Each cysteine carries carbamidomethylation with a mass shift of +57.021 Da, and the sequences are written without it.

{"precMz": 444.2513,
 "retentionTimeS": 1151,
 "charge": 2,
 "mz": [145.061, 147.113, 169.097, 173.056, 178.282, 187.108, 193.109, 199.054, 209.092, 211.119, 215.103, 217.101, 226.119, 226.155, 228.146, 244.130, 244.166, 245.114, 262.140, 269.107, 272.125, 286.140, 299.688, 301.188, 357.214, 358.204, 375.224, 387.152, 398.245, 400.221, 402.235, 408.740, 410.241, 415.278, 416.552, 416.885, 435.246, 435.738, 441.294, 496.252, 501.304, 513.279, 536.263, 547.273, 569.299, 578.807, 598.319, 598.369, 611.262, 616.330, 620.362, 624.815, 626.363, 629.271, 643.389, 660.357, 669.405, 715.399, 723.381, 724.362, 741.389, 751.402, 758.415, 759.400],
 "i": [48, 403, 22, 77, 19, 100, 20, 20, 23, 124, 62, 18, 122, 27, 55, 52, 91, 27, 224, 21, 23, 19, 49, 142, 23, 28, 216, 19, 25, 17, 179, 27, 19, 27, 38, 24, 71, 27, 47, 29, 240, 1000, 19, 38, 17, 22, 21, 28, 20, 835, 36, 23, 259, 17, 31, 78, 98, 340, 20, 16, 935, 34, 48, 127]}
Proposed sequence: ARIGDLDK
P(correct): 0.99
Modifications: none; Elemental formula: C37H66N12O13; Monoisotopic mass: 886.4872 Da; Mass error: +0.9 ppm; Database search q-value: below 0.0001; Neutral mass: 886.488 Da
What each peak is: b5 (513.279), b7 (741.389), y1 (147.113), b6 (626.363), y2 (262.140), y3 (375.224), b2-NH3 (211.119), y6 (660.357), int GD (173.056), p-H2O^2+ (435.246), b2 (228.146), y2-H2O (244.130), int GD-CO (145.061), y5 (547.273), b5-NH3 (496.252), a6 (598.369), y2-NH3 (245.114), p-NH3^2+ (435.738), y3-H2O (357.214), b7-H2O (723.381), int IGD (286.140), y7-NH3^2+ (400.221), b7-NH3 (724.362)

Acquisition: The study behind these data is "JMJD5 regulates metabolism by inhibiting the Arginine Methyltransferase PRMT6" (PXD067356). Organisms in this study: Homo sapiens and Mus musculus. The protease here was trypsin. Mass spectrometer Orbitrap Fusion Lumos, fragmentation HCD.